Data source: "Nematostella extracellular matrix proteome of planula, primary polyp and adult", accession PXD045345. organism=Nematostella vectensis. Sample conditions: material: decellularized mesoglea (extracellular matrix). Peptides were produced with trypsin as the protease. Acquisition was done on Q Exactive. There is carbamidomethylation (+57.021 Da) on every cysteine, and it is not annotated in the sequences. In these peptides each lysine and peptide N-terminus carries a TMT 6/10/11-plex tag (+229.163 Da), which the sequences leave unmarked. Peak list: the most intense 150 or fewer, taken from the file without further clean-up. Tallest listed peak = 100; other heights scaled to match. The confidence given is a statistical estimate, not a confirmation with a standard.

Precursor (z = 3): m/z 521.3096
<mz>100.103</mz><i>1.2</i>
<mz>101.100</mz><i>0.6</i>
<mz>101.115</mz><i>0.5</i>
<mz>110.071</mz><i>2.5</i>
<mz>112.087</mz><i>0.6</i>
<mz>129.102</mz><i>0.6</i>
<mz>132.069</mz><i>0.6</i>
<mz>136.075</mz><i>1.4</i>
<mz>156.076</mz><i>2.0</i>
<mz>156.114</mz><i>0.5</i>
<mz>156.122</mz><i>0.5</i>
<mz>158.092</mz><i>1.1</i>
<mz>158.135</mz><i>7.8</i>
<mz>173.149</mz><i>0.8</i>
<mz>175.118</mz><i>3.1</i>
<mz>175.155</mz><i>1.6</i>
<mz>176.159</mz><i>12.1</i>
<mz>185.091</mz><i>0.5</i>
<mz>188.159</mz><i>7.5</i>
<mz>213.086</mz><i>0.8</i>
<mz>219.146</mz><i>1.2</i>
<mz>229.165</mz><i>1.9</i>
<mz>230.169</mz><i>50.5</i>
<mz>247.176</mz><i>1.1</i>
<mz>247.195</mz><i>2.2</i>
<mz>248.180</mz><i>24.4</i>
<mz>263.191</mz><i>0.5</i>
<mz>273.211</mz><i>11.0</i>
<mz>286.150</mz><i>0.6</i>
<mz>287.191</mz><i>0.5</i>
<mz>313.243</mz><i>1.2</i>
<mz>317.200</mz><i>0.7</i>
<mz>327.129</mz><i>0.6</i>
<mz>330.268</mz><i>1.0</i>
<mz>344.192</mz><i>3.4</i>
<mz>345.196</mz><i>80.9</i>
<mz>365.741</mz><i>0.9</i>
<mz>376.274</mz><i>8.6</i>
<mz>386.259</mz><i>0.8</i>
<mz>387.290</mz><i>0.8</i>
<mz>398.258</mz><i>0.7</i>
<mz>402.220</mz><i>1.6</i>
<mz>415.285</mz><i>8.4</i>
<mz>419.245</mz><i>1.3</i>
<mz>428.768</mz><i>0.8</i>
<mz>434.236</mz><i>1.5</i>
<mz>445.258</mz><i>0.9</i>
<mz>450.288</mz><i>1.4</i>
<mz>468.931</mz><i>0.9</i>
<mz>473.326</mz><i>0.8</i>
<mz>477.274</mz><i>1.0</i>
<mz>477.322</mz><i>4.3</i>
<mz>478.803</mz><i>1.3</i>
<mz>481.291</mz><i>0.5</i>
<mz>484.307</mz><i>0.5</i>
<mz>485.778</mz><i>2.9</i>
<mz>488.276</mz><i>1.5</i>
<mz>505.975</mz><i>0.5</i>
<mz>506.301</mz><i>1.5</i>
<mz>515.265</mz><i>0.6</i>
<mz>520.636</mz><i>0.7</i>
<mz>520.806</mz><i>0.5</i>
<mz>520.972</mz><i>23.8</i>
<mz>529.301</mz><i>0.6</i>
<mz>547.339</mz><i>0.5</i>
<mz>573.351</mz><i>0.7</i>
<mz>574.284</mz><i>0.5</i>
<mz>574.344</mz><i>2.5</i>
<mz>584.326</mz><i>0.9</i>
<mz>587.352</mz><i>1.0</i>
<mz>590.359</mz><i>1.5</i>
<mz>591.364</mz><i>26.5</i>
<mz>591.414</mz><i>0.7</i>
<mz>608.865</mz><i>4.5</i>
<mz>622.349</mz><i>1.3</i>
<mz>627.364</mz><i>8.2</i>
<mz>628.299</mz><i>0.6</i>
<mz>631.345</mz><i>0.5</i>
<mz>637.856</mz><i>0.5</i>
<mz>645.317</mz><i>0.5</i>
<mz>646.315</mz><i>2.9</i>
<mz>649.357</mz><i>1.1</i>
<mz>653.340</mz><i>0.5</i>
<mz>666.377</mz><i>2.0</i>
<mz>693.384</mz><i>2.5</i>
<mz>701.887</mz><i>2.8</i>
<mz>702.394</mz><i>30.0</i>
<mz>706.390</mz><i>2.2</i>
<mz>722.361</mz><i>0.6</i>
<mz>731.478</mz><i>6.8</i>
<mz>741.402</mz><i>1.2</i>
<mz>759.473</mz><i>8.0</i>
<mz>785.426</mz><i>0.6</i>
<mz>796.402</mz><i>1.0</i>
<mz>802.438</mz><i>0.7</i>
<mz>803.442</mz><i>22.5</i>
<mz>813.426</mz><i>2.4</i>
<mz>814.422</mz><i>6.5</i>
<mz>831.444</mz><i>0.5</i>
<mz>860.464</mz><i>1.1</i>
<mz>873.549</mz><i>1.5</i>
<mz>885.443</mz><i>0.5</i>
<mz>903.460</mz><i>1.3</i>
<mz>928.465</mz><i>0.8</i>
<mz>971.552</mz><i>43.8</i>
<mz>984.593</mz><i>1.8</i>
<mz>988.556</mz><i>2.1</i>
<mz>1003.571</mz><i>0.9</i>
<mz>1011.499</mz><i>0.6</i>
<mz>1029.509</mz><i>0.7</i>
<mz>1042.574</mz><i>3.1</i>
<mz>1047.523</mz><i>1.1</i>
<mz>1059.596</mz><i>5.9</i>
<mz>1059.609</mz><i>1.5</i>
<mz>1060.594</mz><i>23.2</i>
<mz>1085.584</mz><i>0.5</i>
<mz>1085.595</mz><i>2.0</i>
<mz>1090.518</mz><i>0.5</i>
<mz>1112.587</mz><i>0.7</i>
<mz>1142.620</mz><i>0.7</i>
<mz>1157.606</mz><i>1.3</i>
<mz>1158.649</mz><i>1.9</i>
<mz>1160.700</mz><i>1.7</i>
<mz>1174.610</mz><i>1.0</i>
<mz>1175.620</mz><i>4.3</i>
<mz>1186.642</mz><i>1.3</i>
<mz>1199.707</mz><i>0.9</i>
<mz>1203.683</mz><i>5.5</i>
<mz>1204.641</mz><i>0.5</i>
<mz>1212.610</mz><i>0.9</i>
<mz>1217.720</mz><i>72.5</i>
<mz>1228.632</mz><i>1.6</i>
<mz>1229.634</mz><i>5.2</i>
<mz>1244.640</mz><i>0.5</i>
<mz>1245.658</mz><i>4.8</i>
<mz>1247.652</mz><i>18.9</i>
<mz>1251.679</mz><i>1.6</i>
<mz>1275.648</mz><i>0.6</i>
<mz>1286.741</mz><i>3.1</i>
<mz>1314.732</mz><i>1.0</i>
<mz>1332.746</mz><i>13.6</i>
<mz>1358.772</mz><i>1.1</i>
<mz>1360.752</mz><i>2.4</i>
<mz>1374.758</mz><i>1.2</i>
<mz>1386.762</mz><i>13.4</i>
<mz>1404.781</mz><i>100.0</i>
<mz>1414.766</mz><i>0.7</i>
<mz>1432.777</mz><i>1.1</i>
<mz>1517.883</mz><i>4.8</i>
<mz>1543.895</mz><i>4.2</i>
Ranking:
* N(deam)GKPDNTK, 0.99
Calculated mass: 1560.9080 Da
Matched intensity: 43%
Cleavages seen: 7 of 7
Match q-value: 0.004
From protein: Uncharacterized protein (NEMVEDRAFT_v1g248749, A8DUP4)
Protein positions: 427-434
Annotation: 345.196 -> b1 | 1217.720 -> y7 | 230.169 -> cleaved tag | 971.552 -> b5 | 591.364 -> y3 | 803.442 -> y5 | 376.274 -> y1 | 627.364 -> int. GKPD | 759.473 -> b3 | 731.478 -> a3 | 477.322 -> y2 | 706.390 -> y4 | 1085.595 -> b6 | 1158.649 -> a7 | 1160.700 -> y6 | 402.220 -> b2 | 1186.642 -> b7 | 477.274 -> b5-H2O++ | 1199.707 -> y7-H2O | 428.768 -> b4++ | 573.351 -> y3-H2O | 317.200 -> a1 | 327.129 -> int. PDN | 785.426 -> y5-H2O